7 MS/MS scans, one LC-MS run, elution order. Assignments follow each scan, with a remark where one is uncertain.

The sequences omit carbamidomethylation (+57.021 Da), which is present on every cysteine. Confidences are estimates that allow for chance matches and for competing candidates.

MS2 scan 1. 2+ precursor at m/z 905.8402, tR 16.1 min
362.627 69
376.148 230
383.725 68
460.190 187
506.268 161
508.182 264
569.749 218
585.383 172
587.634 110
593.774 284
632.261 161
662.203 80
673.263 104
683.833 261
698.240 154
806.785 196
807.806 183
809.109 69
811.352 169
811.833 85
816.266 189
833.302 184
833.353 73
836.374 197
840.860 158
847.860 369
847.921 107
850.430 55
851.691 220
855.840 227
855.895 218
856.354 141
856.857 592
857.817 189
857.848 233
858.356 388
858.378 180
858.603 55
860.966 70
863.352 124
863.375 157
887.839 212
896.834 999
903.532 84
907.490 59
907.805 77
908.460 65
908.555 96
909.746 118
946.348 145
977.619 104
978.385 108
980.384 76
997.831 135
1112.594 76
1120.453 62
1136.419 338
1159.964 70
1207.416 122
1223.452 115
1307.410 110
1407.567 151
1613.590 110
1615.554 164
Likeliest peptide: TPTCQSSTDCS[Phospho]PYAR
Confidence in the match: 0.90
Other possibilities: TPTCQSSTDCSPY[Phospho]AR (0.10)
The doubt is over which residue is modified.
PTMs: phosphorylation on S11
Theoretical neutral mass: 1809.6699 Da
Share of listed intensity explained: 31%
Bonds covered: 8 of 14
Protein match: Kinesin-like protein KIF20A (KIF20A, O95235)
Interpreted peaks for the leading candidate: 460.19 = b4, 506.27 = y4, 673.26 = y5, 806.79 = y13++, 816.27 = y6-NH3, 833.30 = y6, 856.86 = p-H3PO4++, 863.35 = b8, 896.83 = p-H2O++, 978.39 = b9, 1136.42 = y9, 1207.42 = b11-H3PO4, 1223.45 = y10

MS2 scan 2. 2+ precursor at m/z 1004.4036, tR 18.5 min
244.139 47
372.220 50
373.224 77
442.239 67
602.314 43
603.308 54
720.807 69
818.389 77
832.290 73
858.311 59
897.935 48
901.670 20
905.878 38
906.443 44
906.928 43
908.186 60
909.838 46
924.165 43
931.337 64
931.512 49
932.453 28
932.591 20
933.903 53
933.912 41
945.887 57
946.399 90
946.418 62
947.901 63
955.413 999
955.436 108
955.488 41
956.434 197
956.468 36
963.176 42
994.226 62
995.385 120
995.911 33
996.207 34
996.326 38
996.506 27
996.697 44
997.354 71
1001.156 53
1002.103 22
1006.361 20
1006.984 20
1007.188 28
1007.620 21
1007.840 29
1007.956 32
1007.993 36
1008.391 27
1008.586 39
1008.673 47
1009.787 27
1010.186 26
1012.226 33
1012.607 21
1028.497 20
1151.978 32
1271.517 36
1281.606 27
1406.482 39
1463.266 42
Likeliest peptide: SRPTS[Phospho]EGSDIES[Phospho]TEPQK
Confidence in the match: 0.40
Other possibilities: SRPTSEGS[Phospho]DIES[Phospho]TEPQK (0.25); SRPTS[Phospho]EGS[Phospho]DIESTEPQK (0.15)
The doubt is over which residue is modified.
Protein match: La-related protein 7 (LARP7, Q4G0J3)
Interpreted peaks for the leading candidate: 244.14 = b2, 372.22 = y3, 442.24 = b4, 602.31 = y5, 858.31 = b15-H2O++, 931.34 = b16++, 955.41 = p-H3PO4++, 995.39 = p-H2O++, 997.35 = b9, 1028.50 = y9-H3PO4, 1406.48 = b12

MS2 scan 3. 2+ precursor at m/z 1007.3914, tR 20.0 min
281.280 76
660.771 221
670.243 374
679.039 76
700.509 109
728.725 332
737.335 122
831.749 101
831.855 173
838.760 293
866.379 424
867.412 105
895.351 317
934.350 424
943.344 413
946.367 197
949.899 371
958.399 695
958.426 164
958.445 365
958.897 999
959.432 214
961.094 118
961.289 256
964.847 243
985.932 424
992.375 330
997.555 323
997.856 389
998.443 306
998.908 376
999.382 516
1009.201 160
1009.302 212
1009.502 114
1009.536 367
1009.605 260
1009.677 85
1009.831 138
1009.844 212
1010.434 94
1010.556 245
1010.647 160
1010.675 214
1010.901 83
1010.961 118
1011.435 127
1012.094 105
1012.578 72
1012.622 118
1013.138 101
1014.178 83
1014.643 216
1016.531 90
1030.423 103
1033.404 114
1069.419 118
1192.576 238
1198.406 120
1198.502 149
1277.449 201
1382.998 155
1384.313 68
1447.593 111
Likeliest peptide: KSSADT[Phospho]EFSDECTTAER
Confidence in the match: 0.35
Other possibilities: KSS[Phospho]ADTEFSDECTTAER (0.30); KS[Phospho]SADTEFSDECTTAER (0.25)
The doubt is over which residue is modified.
Protein match: 3'-5' RNA helicase YTHDC2 (YTHDC2, Q9H6S0)
Interpreted peaks for the leading candidate: 670.24 = b6, 737.34 = y6, 866.38 = y7, 934.35 = y16-H2O++, 943.34 = y16++, 946.37 = b8, 958.40 = p-H3PO4++, 958.90 = p-H3PO4++ 13C, 998.91 = p-NH3++, 1033.40 = b9, 1198.50 = y10-NH3, 1277.45 = b11

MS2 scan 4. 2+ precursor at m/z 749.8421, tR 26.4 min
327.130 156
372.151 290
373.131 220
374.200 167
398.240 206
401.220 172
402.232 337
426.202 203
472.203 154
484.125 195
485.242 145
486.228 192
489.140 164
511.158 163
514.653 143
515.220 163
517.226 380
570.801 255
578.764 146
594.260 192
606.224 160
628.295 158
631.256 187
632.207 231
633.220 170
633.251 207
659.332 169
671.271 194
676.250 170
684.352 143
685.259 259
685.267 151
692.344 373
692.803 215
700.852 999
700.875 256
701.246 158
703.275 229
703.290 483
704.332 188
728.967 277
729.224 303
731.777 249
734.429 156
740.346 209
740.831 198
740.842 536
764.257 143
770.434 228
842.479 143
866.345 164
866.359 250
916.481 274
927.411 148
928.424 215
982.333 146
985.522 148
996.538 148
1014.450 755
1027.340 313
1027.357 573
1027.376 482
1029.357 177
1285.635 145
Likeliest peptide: QDQISGLS[Phospho]QSEVK
Confidence in the match: 0.55
Other possibilities: QDQISGLSQS[Phospho]EVK (0.30)
The doubt is over which residue is modified.
Protein match: Protein SCAF11 (SCAF11, Q99590)
Interpreted peaks for the leading candidate: 372.15 = b3, 485.24 = b4, 628.30 = y11++, 659.33 = y6-H3PO4, 700.85 = p-H3PO4++, 740.84 = p-H2O++, 916.48 = y9-H3PO4, 927.41 = y8, 1014.45 = y9

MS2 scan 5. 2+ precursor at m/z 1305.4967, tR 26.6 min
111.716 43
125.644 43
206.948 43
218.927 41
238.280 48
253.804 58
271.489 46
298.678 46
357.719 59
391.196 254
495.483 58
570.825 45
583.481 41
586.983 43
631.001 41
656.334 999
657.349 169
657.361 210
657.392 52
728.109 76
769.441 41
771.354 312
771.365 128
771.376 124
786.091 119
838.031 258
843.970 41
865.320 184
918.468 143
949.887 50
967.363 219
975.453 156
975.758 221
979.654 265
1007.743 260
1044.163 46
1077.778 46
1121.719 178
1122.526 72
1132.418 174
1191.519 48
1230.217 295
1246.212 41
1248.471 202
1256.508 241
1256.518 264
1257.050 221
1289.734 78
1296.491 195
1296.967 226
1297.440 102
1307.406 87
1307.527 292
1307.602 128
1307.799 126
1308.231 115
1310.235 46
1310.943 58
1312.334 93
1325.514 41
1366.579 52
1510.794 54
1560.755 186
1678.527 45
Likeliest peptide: NY[Phospho]AGEEEEEGSGSSEGFDPPATDR
Confidence in the match: 0.40
Other possibilities: NYAGEEEEEGSGS[Phospho]SEGFDPPATDR (0.25); NYAGEEEEEGS[Phospho]GSSEGFDPPATDR (0.20)
The doubt is over which residue is modified.
Protein match: Y-box-binding protein 3 (YBX3, P16989)
Interpreted peaks for the leading candidate: 391.20 = y3, 656.33 = y6, 771.37 = y7, 975.45 = y9, 1191.52 = y11, 1248.47 = y23++, 1256.51 = p-H3PO4++, 1296.49 = p-H2O++, 1296.97 = p-NH3++

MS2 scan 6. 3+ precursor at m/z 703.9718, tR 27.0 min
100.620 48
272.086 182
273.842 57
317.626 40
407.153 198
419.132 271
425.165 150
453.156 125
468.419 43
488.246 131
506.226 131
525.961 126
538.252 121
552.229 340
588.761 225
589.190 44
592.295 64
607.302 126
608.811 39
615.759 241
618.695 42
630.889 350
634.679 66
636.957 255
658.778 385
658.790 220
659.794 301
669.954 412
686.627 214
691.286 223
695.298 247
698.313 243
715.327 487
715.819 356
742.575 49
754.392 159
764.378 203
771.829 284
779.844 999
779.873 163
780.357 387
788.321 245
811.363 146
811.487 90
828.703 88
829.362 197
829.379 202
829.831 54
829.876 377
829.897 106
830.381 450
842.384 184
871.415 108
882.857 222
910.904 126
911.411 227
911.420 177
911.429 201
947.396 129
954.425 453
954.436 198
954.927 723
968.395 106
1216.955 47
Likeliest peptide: SDSYVELSQY[Phospho]RDQHFR
Confidence in the match: 0.90
Other possibilities: none
PTMs: phosphorylation on Y10
Theoretical neutral mass: 2108.8953 Da
Share of listed intensity explained: 39%
Bonds covered: 7 of 15
Protein match: Nuclear cap-binding protein subunit 2 (NCBP2, P52298)
Interpreted peaks: 272.09 = b3-H2O, 425.17 = a4, 453.16 = b4, 552.23 = b5, 658.78 = y9++, 715.33 = y10++, 779.84 = y11++, 829.38 = y12++, 829.88 = y12++ 13C, 830.38 = y12++ 13C2, 910.90 = y13++, 911.41 = y13++ 13C, 954.43 = y14++, 954.93 = y14++ 13C, 968.40 = b15++

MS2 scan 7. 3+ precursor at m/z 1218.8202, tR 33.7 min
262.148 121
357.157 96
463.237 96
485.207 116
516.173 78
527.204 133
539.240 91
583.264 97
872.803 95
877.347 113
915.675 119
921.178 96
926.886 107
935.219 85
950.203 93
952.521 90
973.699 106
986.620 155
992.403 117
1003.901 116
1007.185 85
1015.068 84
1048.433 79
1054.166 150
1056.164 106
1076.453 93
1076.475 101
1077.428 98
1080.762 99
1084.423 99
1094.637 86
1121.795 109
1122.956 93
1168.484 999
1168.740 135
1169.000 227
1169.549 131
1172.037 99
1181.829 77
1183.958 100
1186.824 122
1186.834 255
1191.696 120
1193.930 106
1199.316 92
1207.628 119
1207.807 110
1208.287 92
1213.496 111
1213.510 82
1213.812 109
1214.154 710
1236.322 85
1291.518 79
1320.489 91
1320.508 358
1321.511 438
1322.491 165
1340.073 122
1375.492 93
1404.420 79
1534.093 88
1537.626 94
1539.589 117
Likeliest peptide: [Gln->pyro-Glu]-QEPEVNGGS[Phospho]GDAVPSGNEVSENM[Oxidation]EEEAENQAESR
Confidence in the match: 0.20
Other possibilities: [Gln->pyro-Glu]-QEPEVNGGSGDAVPSGNEVS[Phospho]ENM[Oxidation]EEEAENQAESR (0.20); [Gln->pyro-Glu]-QEPEVNGGSGDAVPS[Phospho]GNEVSENM[Oxidation]EEEAENQAESR (0.15)
The doubt is over which residue is modified.
Interpreted peaks for the leading candidate: 262.15 = y2, 1084.42 = y19++, 1291.52 = y11

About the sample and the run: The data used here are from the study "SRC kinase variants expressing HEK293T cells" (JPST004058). The analysed material came from Homo sapiens. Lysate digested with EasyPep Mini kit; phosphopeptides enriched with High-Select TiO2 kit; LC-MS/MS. The sample: strain: HEK293T; material: cell lysate; extract: TiO2 phosphopeptide enrichment. Proteins were digested with trypsin.